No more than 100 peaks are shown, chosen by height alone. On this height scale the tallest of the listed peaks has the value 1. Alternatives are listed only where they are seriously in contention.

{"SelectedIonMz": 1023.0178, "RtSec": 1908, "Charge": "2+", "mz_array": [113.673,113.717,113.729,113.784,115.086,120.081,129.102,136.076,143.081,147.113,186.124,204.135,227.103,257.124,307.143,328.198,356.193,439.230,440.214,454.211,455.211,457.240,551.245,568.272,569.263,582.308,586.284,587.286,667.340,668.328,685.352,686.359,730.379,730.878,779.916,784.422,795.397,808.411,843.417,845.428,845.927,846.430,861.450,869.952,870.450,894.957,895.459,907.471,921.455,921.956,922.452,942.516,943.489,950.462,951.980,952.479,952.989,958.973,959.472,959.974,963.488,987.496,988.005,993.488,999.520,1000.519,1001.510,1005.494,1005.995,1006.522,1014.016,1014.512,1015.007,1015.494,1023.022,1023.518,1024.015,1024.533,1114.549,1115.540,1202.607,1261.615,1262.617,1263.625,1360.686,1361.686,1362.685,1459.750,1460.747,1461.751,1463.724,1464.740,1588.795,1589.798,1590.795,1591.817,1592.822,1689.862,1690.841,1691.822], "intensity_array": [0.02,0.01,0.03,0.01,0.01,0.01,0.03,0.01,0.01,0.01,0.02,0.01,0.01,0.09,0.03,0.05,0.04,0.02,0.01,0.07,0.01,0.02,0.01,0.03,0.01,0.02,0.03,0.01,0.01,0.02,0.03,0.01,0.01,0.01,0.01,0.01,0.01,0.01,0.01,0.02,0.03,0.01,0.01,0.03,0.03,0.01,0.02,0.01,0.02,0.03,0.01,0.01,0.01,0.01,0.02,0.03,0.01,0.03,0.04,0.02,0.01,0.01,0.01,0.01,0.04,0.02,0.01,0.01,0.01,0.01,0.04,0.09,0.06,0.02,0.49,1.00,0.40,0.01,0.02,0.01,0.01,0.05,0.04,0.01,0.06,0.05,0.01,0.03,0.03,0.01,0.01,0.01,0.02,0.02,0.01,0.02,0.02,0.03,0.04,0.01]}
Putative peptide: AANVTEVVFDRGGFKFCGK, very high, 99%
Formula: C92H141N25O26S
Precursor mass error: +0.5 ppm
Share of listed intensity explained: 88%
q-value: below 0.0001
Protein match: Large ribosomal subunit protein uL18 (rplR, B2UQM6)
Organism: Akkermansia muciniphila
Order not fixed by the main ion series: G12-F14
Fragment matches:
* 115.086 = a2
* 120.081 = immonium F
* 129.102 = y1-18
* 143.081 = b2
* 147.113 = y1
* 186.124 = y2-18
* 204.135 = y2
* 257.124 = b3
* 307.143 = y3
* 328.198 = a4
* 356.193 = b4
* 439.230 = b5-18
* 440.214 = b5-17
* 454.211 = y4
* 455.211 = y4 isotope
* 457.240 = b5
* 568.272 = b6-18
* 569.263 = b6-17
* 582.308 = y5
* 586.284 = b6
* 587.286 = b6 isotope
* 667.340 = b7-18
* 668.328 = b7-17
* 685.352 = b7
* 686.359 = b7 isotope
* 730.379 = y13^2
* 730.878 = y13^2 isotope
* 784.422 = b8
* 843.417 = y8
* 845.428 = y15^2
* 845.927 = y15^2 isotope
* 846.430 = y15^2 2nd isotope
* 869.952 = b16^2
* 870.450 = b16^2 isotope
* 894.957 = y16^2
* 895.459 = y16^2 isotope
* 921.455 = b17^2
* 921.956 = b17^2 isotope
* 922.452 = b17^2 2nd isotope
* 951.980 = y17^2
* 952.479 = y17^2 isotope
* 952.989 = y17^2 2nd isotope
* 987.496 = y18^2
* 988.005 = y18^2 isotope
* 999.520 = y9
* 1000.519 = y9 isotope
* 1014.016 = parent-18^2
* 1014.512 = parent-17^2
* 1015.007 = parent-17^2 isotope
* 1023.022 = parent^2
* 1023.518 = parent^2 isotope
* 1024.015 = parent^2 2nd isotope
* 1114.549 = y10
* 1202.607 = b11
* 1261.615 = y11
* 1262.617 = y11 isotope
* 1263.625 = y11 2nd isotope
* 1360.686 = y12
* 1361.686 = y12 isotope
* 1362.685 = y12 2nd isotope
* 1459.750 = y13
* 1460.747 = y13 isotope
* 1461.751 = y13 2nd isotope
* 1463.724 = b14
* 1588.795 = y14
* 1589.798 = y14 isotope
* 1590.795 = y14 2nd isotope
* 1591.817 = b15
* 1592.822 = b15 isotope

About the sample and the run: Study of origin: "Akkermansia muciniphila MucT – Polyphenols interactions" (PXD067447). Material from Akkermansia muciniphila ATCC BAA-835 was analysed. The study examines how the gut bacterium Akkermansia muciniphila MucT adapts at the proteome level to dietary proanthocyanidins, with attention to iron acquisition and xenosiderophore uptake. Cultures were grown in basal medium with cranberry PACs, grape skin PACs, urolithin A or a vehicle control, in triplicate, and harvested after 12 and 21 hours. Sample details: strain: MucT (ATCC BAA-835); material: cells; medium: basal medium; treatment: vehicle control; time: 12 h. The digesting enzyme was trypsin. Instrument = Orbitrap Exploris 480; fragmentation = HCD.